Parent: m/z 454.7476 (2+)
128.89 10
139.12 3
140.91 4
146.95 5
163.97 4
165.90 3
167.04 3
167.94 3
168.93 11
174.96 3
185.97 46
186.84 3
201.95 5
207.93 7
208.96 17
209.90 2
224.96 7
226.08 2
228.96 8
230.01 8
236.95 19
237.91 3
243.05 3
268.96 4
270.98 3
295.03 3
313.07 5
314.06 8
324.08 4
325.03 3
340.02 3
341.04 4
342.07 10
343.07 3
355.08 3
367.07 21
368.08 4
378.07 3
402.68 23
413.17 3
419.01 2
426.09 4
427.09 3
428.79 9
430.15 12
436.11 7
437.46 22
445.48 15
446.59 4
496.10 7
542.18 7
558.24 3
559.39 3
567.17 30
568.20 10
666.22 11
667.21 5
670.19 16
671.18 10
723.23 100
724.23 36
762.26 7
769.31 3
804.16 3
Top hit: GKGVAEGYK
Confidence in the match: 0.99
Competing matches: nothing close
Modified residues: none
Chemical formula: C40H65N11O13
Explained intensity: 59%
Bonds covered: 6 of 8
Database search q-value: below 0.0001
Protein: Phenylalanine--tRNA ligase beta subunit (pheT, Q8XE32)
Peaks accounted for:
128.89 y1-H2O
146.95 y1
167.94 b2-H2O
168.93 b2-NH3
185.97 b2
224.96 b3-H2O
243.05 b3
314.06 a4
324.08 b4-H2O
342.07 b4
367.07 y3
368.08 y3 13C
413.17 b5
445.48 parent-H2O 2+
496.10 y4
542.18 b6
567.17 y5
568.20 y5 13C
666.22 y6
667.21 y6 13C
723.23 y7
724.23 y7 13C
762.26 b8

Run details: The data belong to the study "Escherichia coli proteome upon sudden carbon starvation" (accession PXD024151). The analysed material came from Escherichia coli. Sample details: material: cells. Protease used: trypsin. For these measurements the instrument was LTQ Orbitrap Elite and fragmentation was done by CID. The fragment scans are low resolution (about ±0.5 m/z).